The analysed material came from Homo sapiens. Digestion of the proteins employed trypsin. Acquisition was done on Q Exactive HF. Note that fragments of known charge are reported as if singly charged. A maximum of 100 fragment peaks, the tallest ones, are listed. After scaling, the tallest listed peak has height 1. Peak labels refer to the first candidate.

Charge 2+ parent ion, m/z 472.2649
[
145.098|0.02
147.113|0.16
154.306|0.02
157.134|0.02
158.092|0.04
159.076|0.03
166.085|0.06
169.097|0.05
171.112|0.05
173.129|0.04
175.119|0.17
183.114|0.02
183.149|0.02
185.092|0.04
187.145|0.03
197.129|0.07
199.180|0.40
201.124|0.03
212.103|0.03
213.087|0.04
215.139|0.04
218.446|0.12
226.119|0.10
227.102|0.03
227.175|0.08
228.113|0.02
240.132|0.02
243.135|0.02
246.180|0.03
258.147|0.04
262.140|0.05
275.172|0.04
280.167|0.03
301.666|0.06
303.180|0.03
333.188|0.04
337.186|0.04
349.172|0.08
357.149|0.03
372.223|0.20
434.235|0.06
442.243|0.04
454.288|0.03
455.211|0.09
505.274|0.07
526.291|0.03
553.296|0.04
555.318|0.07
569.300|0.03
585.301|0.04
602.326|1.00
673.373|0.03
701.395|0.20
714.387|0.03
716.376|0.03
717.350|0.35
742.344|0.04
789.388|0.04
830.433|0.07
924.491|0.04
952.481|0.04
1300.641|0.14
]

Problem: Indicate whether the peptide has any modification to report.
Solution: None to report.

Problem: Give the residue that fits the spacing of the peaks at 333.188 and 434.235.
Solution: The gap comes to 101.047. The residue that fits is threonine (T), residue mass 101.048.

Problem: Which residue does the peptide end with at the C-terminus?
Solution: R, arginine.

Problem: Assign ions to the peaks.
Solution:
y_1-NH3 158.092
int. SA 159.076
int. PA 169.097
y_1 175.119
int. DP-CO 185.092
a_2 199.180
int. DP 213.087
b_2 227.175
y_6^2+ 301.666
y_3 333.188
y_4 434.235
y_5 505.274
y_6-NH3 585.301
y_6 602.326
y_7 717.350
y_8 830.433

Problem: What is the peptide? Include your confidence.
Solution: IIDPATSAR
ID confidence: almost certain, 99%

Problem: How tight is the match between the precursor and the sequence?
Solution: Theory gives m/z 472.2640; the error is then +1.9 ppm.

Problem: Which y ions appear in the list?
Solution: y1, y3, y4, y5, y6, y7 and y8.